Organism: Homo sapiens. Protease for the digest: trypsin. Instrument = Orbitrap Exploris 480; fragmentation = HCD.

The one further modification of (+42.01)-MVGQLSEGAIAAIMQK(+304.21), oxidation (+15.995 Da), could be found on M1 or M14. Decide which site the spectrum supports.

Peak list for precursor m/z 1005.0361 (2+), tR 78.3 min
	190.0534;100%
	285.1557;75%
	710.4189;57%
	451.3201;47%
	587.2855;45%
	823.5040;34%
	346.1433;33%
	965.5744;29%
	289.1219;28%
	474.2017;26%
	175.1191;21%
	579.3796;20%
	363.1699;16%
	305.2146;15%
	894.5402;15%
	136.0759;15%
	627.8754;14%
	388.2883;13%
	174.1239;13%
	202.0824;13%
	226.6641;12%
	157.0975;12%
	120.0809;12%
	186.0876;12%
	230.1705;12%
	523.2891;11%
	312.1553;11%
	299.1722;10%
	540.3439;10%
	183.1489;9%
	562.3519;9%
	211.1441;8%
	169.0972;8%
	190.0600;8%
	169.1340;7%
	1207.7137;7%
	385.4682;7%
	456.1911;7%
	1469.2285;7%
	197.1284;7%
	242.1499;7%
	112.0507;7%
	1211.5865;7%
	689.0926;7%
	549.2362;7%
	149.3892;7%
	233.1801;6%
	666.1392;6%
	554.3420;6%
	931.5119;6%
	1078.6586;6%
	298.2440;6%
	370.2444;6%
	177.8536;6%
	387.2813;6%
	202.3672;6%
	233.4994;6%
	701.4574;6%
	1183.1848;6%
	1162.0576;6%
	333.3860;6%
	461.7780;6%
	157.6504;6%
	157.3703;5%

M1, not M14, is consistent with b1 at 190.0534, b5 at 587.2855 and y3 at 710.4189. It is on M1, making the peptide (+42.01)-M(+15.99)VGQLSEGAIAAIMQK(+304.21).

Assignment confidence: firm
Interpreted peaks: internal VG (157.10) | internal GQ (186.09) | b1 (190.05) | internal QL (242.15) | internal VGQ (285.16) | b2 (289.12) | internal GQL (299.17) | tag ion (305.21) | b3 (346.14) | y1 (451.32) | b4-H2O (456.19) | b4 (474.20) | b5-CH4SO (523.29) | y2-NH3 (562.35) | y2 (579.38) | b5 (587.29) | y3 (710.42) | y4 (823.50) | y5 (894.54) | y6 (965.57) | y7 (1078.66)